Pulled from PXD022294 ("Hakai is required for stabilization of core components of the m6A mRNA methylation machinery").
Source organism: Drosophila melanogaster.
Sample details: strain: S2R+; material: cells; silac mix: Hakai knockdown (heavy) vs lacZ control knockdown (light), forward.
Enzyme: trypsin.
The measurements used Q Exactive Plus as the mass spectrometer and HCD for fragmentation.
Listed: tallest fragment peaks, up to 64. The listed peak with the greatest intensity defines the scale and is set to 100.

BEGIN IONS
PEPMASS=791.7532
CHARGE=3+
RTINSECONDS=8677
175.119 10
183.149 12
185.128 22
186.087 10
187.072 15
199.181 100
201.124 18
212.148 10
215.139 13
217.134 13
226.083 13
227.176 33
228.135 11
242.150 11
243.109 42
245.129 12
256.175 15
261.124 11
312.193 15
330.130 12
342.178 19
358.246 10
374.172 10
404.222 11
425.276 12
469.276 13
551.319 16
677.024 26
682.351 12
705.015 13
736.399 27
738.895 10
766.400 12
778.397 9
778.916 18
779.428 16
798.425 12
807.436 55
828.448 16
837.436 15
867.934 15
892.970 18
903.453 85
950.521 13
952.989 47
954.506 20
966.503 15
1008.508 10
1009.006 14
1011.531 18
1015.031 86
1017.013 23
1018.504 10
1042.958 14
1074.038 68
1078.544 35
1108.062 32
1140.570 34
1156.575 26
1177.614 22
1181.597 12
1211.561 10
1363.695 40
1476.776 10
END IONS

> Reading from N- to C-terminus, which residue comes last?
Lysine, written K.

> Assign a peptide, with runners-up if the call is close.
  LINQVAEEIWVC[Nethylmaleimide]EK[Label:13C(6)15N(2)]ETVTK[Label:13C(6)15N(2)], 99%

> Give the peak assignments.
[(256.18, "y2"), (1078.54, "y8"), (1177.61, "y9"), (1363.70, "y10"), (682.35, "y10++"), (1476.78, "y11"), (738.90, "y11++"), (867.93, "y13++"), (903.45, "y14++"), (952.99, "y15++"), (1017.01, "y16++"), (1074.04, "y17++"), (227.18, "b2"), (469.28, "b4"), (1008.51, "y16-NH3++"), (551.32, "b5-NH3"), (199.18, "a2"), (330.13, "AEE internal"), (342.18, "NQV internal"), (1009.01, "y16-NH3++ iso1")]